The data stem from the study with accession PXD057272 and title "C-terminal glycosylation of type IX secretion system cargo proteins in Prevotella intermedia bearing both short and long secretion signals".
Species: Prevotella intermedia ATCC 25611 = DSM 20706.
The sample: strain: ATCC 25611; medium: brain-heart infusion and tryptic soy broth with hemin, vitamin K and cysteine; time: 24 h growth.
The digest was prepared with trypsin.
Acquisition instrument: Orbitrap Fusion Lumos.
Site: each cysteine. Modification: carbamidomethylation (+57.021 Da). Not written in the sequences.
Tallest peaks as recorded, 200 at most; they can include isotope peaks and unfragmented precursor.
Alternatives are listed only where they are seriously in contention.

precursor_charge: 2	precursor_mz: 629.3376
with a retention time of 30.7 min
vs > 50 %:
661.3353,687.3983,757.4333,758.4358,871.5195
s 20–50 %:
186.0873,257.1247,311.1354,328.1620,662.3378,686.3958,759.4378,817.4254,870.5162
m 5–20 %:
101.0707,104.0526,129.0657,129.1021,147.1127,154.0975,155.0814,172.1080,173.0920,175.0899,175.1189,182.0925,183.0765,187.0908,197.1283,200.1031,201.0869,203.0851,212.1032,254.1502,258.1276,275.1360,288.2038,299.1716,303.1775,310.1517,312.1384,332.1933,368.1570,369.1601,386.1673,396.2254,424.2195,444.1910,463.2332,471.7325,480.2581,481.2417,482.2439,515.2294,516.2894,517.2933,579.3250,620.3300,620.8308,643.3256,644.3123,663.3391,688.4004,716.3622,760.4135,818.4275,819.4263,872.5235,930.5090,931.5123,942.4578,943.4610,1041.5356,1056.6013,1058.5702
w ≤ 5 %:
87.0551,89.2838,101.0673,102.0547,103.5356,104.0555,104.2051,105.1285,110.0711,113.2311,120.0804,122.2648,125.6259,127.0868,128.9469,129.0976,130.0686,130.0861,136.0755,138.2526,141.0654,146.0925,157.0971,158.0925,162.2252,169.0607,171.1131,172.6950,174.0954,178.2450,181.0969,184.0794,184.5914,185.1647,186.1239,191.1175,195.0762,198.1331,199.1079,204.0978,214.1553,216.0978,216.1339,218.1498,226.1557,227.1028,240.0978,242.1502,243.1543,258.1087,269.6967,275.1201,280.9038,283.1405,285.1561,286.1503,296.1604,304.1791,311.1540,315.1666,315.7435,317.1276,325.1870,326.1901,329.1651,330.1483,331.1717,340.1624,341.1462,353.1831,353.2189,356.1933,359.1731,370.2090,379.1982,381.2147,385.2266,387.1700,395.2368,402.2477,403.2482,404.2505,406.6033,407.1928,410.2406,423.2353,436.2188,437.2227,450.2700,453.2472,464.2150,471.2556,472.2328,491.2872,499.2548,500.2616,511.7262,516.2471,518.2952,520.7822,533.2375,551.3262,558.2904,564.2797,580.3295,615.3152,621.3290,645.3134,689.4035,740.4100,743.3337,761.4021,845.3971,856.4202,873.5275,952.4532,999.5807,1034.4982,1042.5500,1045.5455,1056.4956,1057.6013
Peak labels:
  147.1127 y1
  218.1498 y2
  332.1933 y3
  463.2332 y4
  564.2797 y5
  661.3353 y6
  331.1717 y6^2+
  817.4254 y8
  930.5090 y9
  1058.5702 y10
  200.1031 b2
  328.1620 b3
  129.1021 y1-H2O
  130.0861 y1-NH3
  315.1666 y3-NH3
  643.3256 y6-H2O
  644.3123 y6-NH3
  1041.5356 y10-NH3
  520.7822 y10-H2O^2+
  182.0925 b2-H2O
  183.0765 b2-NH3
  310.1517 b3-H2O
  311.1354 b3-NH3
  423.2353 b4-H2O
  424.2195 b4-NH3
  480.2581 b5-H2O
  481.2417 b5-NH3
  579.3250 b6-H2O
  101.0707 a1
  172.1080 a2
  620.3300 prec-H2O^2+
  254.1502 internal-GVP
  299.1716 internal-QIG
  312.1384 internal-PTM-H2O
  317.1276 internal-MNA
  330.1483 internal-PTM
  370.2090 internal-AQIG
  444.1910 internal-PTMN
  515.2294 internal-PTMNA
  87.0551 imm(N)
  104.0526 imm(M)
  184.0794 b2-NH3 isotope
  311.1540 b3-H2O isotope
  329.1651 b3 isotope
  482.2439 b5-NH3 isotope
  580.3295 b6-H2O isotope
  620.8308 prec-H2O^2+ isotope
  621.3290 prec-H2O^2+ 2nd isotope
  645.3134 y6-NH3 isotope
  662.3378 y6 isotope
  663.3391 y6 2nd isotope
  818.4275 y8 isotope
  819.4263 y8 2nd isotope
  931.5123 y9 isotope
Top candidate: QAQIGVPTMNAK 90%
Mods: none
Calculated mass: 1256.6547 Da
Mass error: +4.7 ppm
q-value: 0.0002
Neutral mass: 1256.661 Da
Stretches of unproven order: Q1-A2, G5-V6
Probably mixed in: EAGQIAGLNVQR, 2+, precursor 628.34. Ions: y1 175.1189, b2 201.0869, b3 258.1087, y2 303.1775, b4 386.1673, y3 402.2477, b5 499.2548, y4 516.2894, y6 686.3958, y7 757.4333, y8 870.5162